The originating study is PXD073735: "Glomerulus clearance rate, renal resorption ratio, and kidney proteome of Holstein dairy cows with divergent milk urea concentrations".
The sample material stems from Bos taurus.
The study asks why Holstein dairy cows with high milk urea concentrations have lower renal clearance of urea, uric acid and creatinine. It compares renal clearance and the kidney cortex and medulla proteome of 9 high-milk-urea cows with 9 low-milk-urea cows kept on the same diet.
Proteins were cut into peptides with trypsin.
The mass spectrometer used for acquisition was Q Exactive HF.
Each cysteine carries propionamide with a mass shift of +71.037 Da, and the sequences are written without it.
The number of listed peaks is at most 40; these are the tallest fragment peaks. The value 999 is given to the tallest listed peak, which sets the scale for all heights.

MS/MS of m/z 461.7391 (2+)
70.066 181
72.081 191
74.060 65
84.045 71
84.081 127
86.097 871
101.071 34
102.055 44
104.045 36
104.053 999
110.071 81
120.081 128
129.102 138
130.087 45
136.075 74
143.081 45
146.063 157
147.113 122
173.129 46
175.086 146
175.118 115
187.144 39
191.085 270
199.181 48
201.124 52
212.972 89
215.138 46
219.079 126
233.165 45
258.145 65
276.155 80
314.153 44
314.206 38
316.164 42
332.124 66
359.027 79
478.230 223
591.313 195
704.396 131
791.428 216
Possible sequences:
1) MSIIW(ox)EK	90%
Monoisotopic mass: 921.4630 Da
Intensity explained: 72%
Bond coverage: 6 of 6
Protein's organism: Bos taurus
Observed mass: 921.464 Da
Explained peaks: imm(M) at 104.053, imm(L/I) at 86.097, a2+ at 191.085, y3+ at 478.230, y6+ at 791.428, y4+ at 591.313, y1-H2O+ at 129.102, y5+ at 704.396, imm(K-NH3) at 84.081, b2+ at 219.079, y1+ at 147.113, y2+ at 276.155, imm(E-H2O) at 84.045, internal W(ox)E at 332.124, y2-H2O+ at 258.145, internal SI at 201.124, internal SI-CO at 173.129, y1-NH3+ at 130.087, b3-H2O+ at 314.153, imm(E) at 102.055, internal IW(ox) at 316.164, internal SII at 314.206